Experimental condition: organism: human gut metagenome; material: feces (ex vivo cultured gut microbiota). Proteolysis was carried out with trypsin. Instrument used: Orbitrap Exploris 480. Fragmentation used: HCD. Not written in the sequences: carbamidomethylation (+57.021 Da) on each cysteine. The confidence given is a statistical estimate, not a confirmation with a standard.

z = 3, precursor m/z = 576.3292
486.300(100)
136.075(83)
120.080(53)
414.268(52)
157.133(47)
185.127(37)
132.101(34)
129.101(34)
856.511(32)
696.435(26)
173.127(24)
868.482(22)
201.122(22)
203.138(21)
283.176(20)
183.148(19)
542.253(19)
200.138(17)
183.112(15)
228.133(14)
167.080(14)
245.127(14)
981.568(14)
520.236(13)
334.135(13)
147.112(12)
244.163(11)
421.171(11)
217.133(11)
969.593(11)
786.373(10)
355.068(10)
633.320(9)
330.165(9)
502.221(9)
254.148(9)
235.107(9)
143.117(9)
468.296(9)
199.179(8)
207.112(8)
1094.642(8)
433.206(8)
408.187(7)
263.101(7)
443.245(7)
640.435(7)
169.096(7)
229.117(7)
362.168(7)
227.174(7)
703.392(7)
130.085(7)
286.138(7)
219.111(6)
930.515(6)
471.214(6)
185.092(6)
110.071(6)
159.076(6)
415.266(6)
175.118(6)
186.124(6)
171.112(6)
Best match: ISAFDVILGDPIPGKGK [probable]
Formula: C80H131N19O23
Theoretical neutral mass: 1725.9665 Da
Precursor mass error: -0.4 ppm
Share of listed intensity explained: 41%
Bonds covered: 7 of 16
Precursor neutral mass: 1725.966 Da
Order not shown by the fragments: I1-S2, A3-V6, G9-D10, P11-I12, P13-G16
Peaks accounted for:
m/z 120.080: imm(F)
m/z 129.101: y1-H2O
m/z 130.085: y1-NH3
m/z 147.112: y1
m/z 173.127: a2
m/z 183.112: b2-H2O
m/z 186.124: y2-H2O
m/z 201.122: b2
m/z 244.163: a3
m/z 254.148: b3-H2O
m/z 283.176: internal PGK
m/z 286.138: internal LGD
m/z 334.135: internal AFD
m/z 362.168: internal FDV
m/z 421.171: internal SAFD
m/z 433.206: internal AFDV
m/z 486.300: y5
m/z 633.320: b6
m/z 696.435: y7
m/z 868.482: y9
m/z 981.568: y10
m/z 1094.642: y11